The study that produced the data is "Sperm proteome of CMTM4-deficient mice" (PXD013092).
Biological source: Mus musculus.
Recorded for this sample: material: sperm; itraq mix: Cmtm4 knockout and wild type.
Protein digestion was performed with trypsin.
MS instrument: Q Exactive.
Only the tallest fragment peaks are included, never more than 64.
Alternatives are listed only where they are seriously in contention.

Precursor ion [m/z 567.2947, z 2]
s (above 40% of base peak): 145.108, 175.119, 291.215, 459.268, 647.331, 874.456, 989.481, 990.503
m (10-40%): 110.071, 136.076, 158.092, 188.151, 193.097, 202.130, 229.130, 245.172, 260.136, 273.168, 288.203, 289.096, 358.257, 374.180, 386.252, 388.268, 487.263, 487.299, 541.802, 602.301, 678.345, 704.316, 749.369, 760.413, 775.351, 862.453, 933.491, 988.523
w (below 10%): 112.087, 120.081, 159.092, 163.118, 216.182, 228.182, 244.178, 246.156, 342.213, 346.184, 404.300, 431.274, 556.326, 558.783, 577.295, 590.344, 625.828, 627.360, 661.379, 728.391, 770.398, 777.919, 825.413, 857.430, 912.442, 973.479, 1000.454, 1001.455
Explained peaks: y1 at 175.119, y2 at 246.156, y5 at 487.299, y6 at 647.331, y7 at 760.413, y8 at 874.456, b1 at 260.136, b2 at 374.180, b3 at 487.263, b5 at 704.316, b6 at 775.351, y1-NH3 at 158.092, y2-NH3 at 229.130, y3-NH3 at 342.213, y8-NH3 at 857.430, a2 at 346.184, a3 at 459.268, parent-NH3(2+) at 558.783, C[Carbamidomethyl]GA internal at 289.096, immonium R-NH3 at 112.087, cleaved tag at 145.108
Candidates, best first:
* [iTRAQ4plex]-DNIC[Carbamidomethyl]GALAR 99%
Modifications: an iTRAQ 4-plex tag on the N-terminus and carbamidomethylation on C4
Calculated mass: 1132.5781 Da
Precursor error: -2.8 ppm
Intensity explained: 44%
Bond coverage: 8 of 8
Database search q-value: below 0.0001
Protein: Importin-4 (Ipo4, Q8VI75)
Location: 960-968
Taxon: Mus musculus
Neutral mass: 1132.575 Da
Residues whose order the peaks leave open: none